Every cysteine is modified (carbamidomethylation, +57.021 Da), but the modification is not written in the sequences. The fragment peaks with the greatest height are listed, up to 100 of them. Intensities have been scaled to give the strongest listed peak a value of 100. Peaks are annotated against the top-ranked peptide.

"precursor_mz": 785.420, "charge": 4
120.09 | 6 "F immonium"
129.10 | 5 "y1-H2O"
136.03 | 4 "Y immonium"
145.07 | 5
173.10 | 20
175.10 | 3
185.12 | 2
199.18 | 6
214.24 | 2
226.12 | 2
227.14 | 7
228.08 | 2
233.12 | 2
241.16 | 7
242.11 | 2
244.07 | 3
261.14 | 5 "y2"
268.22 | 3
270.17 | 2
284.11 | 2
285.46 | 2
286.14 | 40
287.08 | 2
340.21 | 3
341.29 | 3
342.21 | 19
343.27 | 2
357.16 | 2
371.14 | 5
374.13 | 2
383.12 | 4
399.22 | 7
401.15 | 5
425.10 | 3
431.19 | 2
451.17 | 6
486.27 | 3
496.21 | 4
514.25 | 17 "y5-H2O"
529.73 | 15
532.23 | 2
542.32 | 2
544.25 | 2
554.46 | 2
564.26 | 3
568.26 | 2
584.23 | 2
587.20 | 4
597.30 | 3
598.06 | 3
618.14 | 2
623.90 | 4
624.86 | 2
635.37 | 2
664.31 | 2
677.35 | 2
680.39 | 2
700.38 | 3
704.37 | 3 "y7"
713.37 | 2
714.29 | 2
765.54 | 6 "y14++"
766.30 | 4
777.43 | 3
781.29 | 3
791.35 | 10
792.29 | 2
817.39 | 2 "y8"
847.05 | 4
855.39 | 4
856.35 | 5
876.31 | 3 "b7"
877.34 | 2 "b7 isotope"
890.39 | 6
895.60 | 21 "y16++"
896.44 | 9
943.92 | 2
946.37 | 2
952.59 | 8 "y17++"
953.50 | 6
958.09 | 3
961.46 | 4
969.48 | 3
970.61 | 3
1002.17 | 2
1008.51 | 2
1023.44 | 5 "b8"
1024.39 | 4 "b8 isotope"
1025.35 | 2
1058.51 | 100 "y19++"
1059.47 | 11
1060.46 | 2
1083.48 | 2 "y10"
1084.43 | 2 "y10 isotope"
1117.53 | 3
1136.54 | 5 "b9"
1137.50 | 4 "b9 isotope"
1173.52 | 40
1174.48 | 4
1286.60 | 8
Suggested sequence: LKVDQEYFLVNPYGLLYHEITASALNK, 99%
Modified residues: none | Calculated monoisotopic mass: 3137.6437 Da | Intensity explained: 34% | From protein: Protein hu-li tai shao (hts, Q02645) | Protein positions: 147-173 | Organism: Drosophila melanogaster | Precursor neutral mass: 3137.651 Da | Residues the ladder does not order: L1-Y7, P12-Y13, G14-Y17, H18-E19, T21-L25, N26-K27

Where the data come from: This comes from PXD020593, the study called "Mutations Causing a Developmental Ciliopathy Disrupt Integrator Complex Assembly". Species listed for the study: Drosophila melanogaster and Homo sapiens. The proteins were cleaved with trypsin. Instrument used: Orbitrap Fusion. Fragment masses are of low resolution, good to about 0.5 m/z.